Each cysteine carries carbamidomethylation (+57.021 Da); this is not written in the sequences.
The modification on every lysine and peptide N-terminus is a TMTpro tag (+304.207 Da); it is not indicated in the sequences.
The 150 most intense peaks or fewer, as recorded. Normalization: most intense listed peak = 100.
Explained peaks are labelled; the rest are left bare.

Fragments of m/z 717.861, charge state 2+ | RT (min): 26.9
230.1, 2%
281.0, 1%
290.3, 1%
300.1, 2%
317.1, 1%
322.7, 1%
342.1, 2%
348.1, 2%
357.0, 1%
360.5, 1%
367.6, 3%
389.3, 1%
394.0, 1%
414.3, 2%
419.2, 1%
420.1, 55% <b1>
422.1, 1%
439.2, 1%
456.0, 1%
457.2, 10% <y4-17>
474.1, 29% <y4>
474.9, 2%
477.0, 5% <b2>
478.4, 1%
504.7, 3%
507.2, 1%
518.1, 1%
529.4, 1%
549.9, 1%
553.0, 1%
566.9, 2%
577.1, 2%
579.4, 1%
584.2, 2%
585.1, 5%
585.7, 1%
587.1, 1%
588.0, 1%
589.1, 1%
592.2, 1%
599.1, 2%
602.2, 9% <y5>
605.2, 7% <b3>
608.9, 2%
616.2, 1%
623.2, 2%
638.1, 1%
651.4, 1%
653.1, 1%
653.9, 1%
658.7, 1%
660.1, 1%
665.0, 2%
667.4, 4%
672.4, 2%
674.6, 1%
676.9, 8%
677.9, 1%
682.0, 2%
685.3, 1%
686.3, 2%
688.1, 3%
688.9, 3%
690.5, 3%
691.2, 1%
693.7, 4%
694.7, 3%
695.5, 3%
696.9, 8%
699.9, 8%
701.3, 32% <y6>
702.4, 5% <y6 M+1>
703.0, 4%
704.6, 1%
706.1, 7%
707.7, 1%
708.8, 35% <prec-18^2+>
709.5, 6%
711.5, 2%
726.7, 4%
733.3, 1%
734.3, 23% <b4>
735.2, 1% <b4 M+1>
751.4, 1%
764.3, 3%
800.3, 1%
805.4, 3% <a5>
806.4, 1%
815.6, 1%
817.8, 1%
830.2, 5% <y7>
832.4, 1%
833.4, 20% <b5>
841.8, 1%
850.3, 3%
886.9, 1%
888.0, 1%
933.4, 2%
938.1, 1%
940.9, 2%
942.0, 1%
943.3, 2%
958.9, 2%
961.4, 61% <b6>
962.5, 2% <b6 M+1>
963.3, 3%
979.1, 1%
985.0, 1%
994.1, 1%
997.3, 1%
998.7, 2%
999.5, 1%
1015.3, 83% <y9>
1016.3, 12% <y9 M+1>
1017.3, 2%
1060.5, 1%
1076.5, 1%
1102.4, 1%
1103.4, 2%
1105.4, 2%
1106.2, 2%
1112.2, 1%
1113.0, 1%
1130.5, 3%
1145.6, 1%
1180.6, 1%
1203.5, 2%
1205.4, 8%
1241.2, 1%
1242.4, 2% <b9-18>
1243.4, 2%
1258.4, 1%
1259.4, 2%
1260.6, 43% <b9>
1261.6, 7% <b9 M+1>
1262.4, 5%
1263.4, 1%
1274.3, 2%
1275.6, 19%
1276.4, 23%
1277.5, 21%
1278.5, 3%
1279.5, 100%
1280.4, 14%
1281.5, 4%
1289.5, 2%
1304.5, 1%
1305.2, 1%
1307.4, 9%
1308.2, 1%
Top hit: DGQEVQPSDR
P(correct): 99%
Modified residues: only the fixed ones
Elemental formula: C52[13C]7H96N16[15N]2O23
Theoretical neutral mass: 1433.7071 Da
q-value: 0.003
Protein: Titin (TTN, Q8WZ42)
Position in protein: 2391-2400
Organism: Homo sapiens
Order not fixed by the main ion series: P7-D9

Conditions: In terms of species, the sample is from Homo sapiens. Cleavage enzyme: trypsin. Data were collected with CID fragmentation on Orbitrap Fusion Lumos. Fragment tolerance: 0.5 m/z.